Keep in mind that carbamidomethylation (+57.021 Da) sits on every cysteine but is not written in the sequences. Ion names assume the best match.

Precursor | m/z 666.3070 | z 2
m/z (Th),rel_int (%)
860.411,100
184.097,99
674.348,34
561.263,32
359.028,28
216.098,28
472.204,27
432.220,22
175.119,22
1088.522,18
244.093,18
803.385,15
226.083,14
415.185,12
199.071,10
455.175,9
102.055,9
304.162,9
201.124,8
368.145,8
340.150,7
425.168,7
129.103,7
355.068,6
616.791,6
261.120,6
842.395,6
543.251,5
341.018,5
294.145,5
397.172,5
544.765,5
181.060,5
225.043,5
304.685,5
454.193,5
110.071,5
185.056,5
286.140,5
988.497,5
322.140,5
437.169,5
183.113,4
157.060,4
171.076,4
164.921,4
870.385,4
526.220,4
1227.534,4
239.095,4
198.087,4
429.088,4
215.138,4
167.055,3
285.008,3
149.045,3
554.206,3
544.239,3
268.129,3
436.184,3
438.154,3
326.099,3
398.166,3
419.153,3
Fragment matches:
- 175.119: y1
- 304.162: y2
- 432.220: y3
- 561.263: y4
- 674.348: y5
- 803.385: y6
- 860.411: y7
- 1088.522: y8
- 544.765: y8++
- 244.093: b2
- 472.204: b3
- 543.251: y4-H2O
- 544.239: y4-NH3
- 842.395: y7-H2O
- 226.083: b2-H2O
- 454.193: b3-H2O
- 455.175: b3-NH3
- 216.098: a2
- 286.140: int K[Succinyl]G
- 397.172: int EK[Succinyl]G-H2O
- 415.185: int EK[Succinyl]G
- 102.055: immonium E
Best candidate: NEK[Succinyl]GEIEQER, probability 99%
Chemical formula: C53H86N16O24; Precursor mass error: -0.5 ppm; Intensity explained: 56%; Bond coverage: 8 of 9; Measured neutral mass: 1330.599 Da; Order not fixed by the main ion series: N1-E2

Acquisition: This one is from Mus musculus. Recorded for this sample: strain: C57BL/6; material: brain tissue; treatment: sham (saline injection); time: 3 days after surgery; extract: succinyllysine-enriched peptides. Protease used: trypsin. Fragmentation: HCD; instrument: Q Exactive HF.